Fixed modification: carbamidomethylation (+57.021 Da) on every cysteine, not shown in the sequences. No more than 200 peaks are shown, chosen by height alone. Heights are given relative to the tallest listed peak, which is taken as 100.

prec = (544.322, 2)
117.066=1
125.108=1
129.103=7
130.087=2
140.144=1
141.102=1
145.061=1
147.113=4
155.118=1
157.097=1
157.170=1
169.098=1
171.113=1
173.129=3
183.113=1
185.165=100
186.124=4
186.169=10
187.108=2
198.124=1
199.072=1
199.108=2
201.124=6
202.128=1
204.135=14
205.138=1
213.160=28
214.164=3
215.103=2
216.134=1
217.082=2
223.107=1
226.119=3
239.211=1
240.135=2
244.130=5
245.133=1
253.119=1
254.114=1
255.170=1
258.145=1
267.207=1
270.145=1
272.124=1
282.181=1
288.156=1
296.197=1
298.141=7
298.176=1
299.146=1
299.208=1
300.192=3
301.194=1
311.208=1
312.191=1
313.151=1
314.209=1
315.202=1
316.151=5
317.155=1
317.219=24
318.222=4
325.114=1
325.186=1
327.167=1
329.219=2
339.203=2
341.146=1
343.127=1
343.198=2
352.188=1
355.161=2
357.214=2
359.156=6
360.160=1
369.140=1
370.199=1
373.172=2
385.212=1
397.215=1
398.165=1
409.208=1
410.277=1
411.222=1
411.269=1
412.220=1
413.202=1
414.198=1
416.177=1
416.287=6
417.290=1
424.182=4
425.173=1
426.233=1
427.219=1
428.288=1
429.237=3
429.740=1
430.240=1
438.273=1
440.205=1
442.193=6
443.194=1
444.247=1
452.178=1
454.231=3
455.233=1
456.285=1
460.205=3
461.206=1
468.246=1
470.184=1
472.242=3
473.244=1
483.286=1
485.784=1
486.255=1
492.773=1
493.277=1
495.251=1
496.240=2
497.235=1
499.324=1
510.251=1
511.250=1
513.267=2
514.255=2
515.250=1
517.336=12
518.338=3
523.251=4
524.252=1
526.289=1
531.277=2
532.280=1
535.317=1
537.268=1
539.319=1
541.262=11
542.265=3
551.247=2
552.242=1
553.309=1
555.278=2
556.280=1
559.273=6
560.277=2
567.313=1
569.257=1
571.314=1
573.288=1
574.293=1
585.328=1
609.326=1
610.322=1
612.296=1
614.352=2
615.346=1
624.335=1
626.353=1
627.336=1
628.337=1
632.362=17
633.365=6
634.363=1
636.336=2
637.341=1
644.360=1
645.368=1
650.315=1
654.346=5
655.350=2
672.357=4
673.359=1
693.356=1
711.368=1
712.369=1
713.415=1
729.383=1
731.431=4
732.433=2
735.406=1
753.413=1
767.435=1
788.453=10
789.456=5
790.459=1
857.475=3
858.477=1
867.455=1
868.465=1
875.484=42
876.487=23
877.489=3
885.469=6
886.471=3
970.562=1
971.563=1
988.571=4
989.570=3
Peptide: VLSGVDTVLGK (99%)
Modified residues: none | Chemical formula: C48H86N12O16 | Calculated mass: 1086.6285 Da | Explained intensity: 75% | Bond coverage: 10 of 10 | Protein: Perilipin-3 (PLIN3, O60664) | Species: Homo sapiens | Measured neutral mass: 1086.629 Da | Stretches of unproven order: none
Assignments:
- 117.066: int(SG-CO)
- 129.103: y(1)-H2O
- 130.087: y(1)-NH3
- 145.061: int(SG)
- 147.113: y(1)
- 157.097: int(GV)
- 171.113: int(LG)
- 173.129: int(LS-CO)
- 183.113: int(LS-H2O)
- 185.165: a(2)
- 186.124: y(2)-H2O
- 186.169: a(2) 13C
- 187.108: y(2)-NH3
- 199.072: int(DT-H2O)
- 201.124: int(LS)
- 202.128: int(LS) 13C
- 204.135: y(2)
- 205.138: y(2) 13C
- 213.160: b(2)
- 214.164: b(2) 13C
- 215.103: int(VD)
- 217.082: int(DT)
- 226.119: int(SGV-H2O)
- 240.135: int(LSG-H2O)
- 244.130: int(SGV)
- 245.133: int(SGV) 13C
- 258.145: int(LSG)
- 272.124: int(GVD)
- 282.181: b(3)-H2O
- 296.197: int(TVL-H2O)
- 298.141: int(VDT-H2O)
- 299.146: int(VDT-H2O) 13C
- 299.208: y(3)-H2O
- 300.192: b(3)
- 301.194: b(3) 13C
- 314.209: int(TVL)
- 316.151: int(VDT)
- 317.155: int(VDT) 13C
- 317.219: y(3)
- 318.222: y(3) 13C
- 329.219: a(4)
- 339.203: b(4)-H2O
- 357.214: b(4)
- 359.156: int(SGVD)
- 360.160: int(SGVD) 13C
- 373.172: int(GVDT)
- 416.287: y(4)
- 417.290: y(4) 13C
- 428.288: a(5)
- 429.237: y(9)-H2O(2+)
- 429.740: y(9)-H2O(2+) 13C
- 430.240: y(9)-H2O(2+) 13C2
- 438.273: b(5)-H2O
- 456.285: b(5)
- 485.784: y(10)-H2O(2+)
- 499.324: y(5)-H2O
- 517.336: y(5)
- 518.338: y(5) 13C
- 535.317: p-H2O(2+)
- 571.314: b(6)
- 614.352: y(6)-H2O
- 632.362: y(6)
- 633.365: y(6) 13C
- 634.363: y(6) 13C2
- 644.360: a(7)
- 645.368: a(7) 13C
- 654.346: b(7)-H2O
- 655.350: b(7)-H2O 13C
- 672.357: b(7)
- 673.359: b(7) 13C
- 713.415: y(7)-H2O
- 731.431: y(7)
- 732.433: y(7) 13C
- 753.413: b(8)-H2O
- 788.453: y(8)
- 789.456: y(8) 13C
- 790.459: y(8) 13C2
- 857.475: y(9)-H2O
- 858.477: y(9)-H2O 13C
- 875.484: y(9)
- 876.487: y(9) 13C
- 877.489: y(9) 13C2
- 970.562: y(10)-H2O
- 971.563: y(10)-H2O 13C
- 988.571: y(10)
- 989.570: y(10) 13C

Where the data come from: The sample analysed here came from Homo sapiens. Fragmented by HCD.